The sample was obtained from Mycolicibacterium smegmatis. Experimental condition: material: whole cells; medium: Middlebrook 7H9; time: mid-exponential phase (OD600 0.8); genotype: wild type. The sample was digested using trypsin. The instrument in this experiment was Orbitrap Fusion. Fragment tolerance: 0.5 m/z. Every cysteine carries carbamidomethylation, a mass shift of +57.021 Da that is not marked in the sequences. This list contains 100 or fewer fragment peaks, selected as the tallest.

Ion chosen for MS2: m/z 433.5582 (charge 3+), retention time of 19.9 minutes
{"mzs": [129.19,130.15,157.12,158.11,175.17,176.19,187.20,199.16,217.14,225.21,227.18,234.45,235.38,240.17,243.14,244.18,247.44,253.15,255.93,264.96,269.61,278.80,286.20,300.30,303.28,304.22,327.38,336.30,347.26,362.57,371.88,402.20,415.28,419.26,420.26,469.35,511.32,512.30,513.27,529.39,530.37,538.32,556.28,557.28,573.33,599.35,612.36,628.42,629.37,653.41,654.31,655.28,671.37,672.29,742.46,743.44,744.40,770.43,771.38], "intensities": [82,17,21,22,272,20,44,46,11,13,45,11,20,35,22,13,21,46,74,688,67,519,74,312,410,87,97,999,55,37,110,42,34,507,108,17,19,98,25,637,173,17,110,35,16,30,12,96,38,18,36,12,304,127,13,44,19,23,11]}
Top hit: RFDHDVPEKR [0.99]
PTMs: none
Chemical formula: C56H87N19O17
Share of listed intensity explained: 71%
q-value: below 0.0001
Protein match: Fatty acid synthase (MSMEI_4637, I7GCU8)
Organism: Mycolicibacterium smegmatis
Stretches of unproven order: R1-D3, P7-E8
Ion assignments:
| m/z | ion |
|---|---|
| 336.30 | b5++ |
| 529.39 | y4 |
| 278.80 | b4++ |
| 419.26 | b3 |
| 303.28 | y2 |
| 671.37 | b5 |
| 175.17 | y1 |
| 530.37 | y4 isotope |
| 672.29 | b5 isotope |
| 556.28 | b4 |
| 420.26 | b3 isotope |
| 512.30 | y4-NH3 |
| 327.38 | b5-H2O++ |
| 628.42 | y5 |
| 129.19 | a1 |
| 743.44 | y6 |
| 402.20 | b3-NH3 |
| 629.37 | y5 isotope |
| 654.31 | b5-NH3 |
| 557.28 | b4 isotope |
| 415.28 | y3-NH3 |
| 513.27 | y4-NH3 isotope |
| 770.43 | b6 |
| 158.11 | y1-NH3 |
| 157.12 | y1-H2O |
| 744.40 | y6 isotope |
| 655.28 | b5-NH3 isotope |
| 771.38 | b6 isotope |